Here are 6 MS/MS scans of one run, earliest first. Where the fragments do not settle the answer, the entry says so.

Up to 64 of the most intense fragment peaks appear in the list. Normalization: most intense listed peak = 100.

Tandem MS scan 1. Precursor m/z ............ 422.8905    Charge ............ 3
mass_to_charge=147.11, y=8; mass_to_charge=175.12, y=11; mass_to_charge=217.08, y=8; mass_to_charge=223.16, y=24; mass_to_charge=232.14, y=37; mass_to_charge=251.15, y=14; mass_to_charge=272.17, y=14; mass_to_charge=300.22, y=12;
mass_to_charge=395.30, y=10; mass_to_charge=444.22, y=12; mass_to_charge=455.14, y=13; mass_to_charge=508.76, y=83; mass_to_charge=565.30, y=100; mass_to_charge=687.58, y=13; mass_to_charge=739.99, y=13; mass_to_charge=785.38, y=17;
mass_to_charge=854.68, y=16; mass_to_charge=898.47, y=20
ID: HLSESLRPDGR
Certainty: 0.90
Runners-up: nothing close
Precursor error: +1.6 ppm
Explained intensity: 68%
Ion assignments: y1 175.12; y2 232.14; y4 444.22; y9++ 508.76; y10++ 565.30; b2 251.15; a2 223.16; SE internal 217.08

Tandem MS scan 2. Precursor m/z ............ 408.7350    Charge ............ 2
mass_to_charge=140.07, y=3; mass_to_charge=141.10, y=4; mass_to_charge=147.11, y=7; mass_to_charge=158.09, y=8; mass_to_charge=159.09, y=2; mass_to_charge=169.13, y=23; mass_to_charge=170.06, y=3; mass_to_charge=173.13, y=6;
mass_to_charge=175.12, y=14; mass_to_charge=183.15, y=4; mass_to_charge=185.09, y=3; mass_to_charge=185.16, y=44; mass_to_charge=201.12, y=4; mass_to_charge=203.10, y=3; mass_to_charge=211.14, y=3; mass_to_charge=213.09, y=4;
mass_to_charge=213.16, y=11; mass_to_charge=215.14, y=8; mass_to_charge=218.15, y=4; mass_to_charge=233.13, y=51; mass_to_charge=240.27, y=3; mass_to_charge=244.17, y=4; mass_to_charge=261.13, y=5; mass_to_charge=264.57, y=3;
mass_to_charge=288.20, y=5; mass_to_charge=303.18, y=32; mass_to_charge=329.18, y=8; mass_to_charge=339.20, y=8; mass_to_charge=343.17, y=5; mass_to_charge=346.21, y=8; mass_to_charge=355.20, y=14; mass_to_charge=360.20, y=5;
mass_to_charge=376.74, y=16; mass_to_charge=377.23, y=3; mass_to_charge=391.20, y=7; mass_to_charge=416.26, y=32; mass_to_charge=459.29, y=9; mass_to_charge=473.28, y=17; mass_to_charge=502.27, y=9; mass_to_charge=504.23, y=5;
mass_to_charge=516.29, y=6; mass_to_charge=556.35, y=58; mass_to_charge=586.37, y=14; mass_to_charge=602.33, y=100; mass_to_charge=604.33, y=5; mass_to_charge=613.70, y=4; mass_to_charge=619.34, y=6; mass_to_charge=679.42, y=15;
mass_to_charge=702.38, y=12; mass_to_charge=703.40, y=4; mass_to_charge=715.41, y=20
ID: TLADQIR
Certainty: 0.55
Runners-up: TLEGQLR [0.20]
The fragments do not clearly separate these candidates.
Ion assignments (top candidate): y1 175.12; y2 288.20; y3 416.26; y5 602.33; y6 715.41; b2 215.14; y1-NH3 158.09

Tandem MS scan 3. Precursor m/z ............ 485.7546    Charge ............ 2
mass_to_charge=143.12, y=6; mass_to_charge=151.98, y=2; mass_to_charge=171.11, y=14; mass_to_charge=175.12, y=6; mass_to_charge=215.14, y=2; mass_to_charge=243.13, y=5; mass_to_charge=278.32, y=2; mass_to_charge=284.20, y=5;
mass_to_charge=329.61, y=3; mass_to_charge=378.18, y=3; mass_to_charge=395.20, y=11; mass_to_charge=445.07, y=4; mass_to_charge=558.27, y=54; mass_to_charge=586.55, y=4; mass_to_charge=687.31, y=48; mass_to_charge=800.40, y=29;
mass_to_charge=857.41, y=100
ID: IGLSLEAHM
Certainty: 0.75
Runners-up: nothing close
Ion assignments: y6 687.31; y7 800.40; y8 857.41; b2 171.11; b3 284.20; a2 143.12; LE-CO internal 215.14; LE internal 243.13

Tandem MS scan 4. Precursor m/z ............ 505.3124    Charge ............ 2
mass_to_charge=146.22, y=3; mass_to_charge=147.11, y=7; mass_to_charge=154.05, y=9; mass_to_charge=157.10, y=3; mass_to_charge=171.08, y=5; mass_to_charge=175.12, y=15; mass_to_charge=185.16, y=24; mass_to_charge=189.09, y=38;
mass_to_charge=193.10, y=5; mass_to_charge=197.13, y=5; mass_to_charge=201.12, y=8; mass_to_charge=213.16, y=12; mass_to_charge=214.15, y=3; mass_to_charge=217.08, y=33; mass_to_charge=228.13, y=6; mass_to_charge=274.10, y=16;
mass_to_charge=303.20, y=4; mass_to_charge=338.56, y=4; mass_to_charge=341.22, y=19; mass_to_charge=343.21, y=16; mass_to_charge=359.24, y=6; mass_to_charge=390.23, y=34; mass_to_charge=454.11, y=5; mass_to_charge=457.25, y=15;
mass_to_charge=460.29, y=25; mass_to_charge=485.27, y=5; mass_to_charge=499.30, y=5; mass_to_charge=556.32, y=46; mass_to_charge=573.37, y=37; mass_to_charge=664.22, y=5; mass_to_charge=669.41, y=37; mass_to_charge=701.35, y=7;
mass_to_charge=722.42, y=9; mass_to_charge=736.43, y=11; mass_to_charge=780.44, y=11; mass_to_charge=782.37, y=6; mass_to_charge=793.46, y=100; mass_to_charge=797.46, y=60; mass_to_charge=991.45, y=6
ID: no peptide assigned

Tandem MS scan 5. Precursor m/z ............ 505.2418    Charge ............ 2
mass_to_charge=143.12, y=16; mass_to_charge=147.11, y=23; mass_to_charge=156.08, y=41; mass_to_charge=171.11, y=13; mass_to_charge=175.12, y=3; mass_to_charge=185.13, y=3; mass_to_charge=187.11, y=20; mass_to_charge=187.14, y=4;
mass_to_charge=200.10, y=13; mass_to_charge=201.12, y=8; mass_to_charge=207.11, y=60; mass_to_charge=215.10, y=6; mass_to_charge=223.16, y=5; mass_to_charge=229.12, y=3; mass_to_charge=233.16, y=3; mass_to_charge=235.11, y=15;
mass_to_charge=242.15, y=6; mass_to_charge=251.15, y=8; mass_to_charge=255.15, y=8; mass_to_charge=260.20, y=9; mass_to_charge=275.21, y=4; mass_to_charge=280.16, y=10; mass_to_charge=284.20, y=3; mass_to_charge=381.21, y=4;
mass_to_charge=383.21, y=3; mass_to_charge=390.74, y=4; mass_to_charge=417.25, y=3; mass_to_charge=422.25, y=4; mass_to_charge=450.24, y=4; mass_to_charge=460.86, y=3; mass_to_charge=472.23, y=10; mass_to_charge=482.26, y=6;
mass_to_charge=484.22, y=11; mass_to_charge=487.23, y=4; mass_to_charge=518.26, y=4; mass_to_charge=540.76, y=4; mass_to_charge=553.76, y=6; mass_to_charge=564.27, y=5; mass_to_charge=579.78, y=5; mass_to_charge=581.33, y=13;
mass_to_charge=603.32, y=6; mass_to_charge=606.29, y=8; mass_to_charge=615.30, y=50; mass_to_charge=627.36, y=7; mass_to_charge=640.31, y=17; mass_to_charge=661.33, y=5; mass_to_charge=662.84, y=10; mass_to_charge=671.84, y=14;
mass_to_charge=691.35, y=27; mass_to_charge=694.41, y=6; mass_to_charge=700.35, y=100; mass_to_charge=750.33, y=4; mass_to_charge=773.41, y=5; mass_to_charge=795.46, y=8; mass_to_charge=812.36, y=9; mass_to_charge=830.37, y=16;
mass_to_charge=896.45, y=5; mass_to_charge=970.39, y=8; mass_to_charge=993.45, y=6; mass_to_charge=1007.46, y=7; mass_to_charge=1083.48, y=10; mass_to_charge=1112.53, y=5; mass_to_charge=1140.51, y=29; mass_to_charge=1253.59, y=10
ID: no reliable match

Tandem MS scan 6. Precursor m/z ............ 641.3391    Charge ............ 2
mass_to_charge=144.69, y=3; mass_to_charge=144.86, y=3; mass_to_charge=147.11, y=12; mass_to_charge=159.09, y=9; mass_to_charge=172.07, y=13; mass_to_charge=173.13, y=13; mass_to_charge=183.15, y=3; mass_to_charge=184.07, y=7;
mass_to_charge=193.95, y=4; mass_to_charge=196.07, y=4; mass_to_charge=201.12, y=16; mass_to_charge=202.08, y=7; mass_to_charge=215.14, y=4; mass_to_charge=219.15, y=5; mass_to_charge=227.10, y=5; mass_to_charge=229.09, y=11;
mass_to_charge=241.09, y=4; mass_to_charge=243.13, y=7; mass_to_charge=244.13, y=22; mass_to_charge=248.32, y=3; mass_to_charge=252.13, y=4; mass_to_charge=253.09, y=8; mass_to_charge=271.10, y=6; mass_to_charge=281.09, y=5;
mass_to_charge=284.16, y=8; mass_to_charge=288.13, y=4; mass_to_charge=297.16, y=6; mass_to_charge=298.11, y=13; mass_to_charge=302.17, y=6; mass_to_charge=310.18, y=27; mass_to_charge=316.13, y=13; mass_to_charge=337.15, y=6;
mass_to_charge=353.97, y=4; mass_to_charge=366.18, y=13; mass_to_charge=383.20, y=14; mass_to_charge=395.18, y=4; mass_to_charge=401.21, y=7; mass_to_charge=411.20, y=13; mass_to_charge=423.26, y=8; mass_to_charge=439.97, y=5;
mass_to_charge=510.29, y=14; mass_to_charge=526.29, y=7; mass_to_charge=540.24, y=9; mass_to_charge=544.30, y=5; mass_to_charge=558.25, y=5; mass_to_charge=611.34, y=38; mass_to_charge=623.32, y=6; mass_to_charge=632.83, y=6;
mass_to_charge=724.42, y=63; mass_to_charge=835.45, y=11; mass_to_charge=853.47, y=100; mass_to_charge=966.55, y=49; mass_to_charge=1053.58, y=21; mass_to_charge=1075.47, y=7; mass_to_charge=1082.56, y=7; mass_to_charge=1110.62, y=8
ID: unidentified

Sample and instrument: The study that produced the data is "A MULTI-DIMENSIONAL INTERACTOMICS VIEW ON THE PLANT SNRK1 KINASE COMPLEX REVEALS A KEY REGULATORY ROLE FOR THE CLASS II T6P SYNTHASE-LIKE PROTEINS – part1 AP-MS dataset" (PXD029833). Sample species: Arabidopsis thaliana. enzyme=trypsin.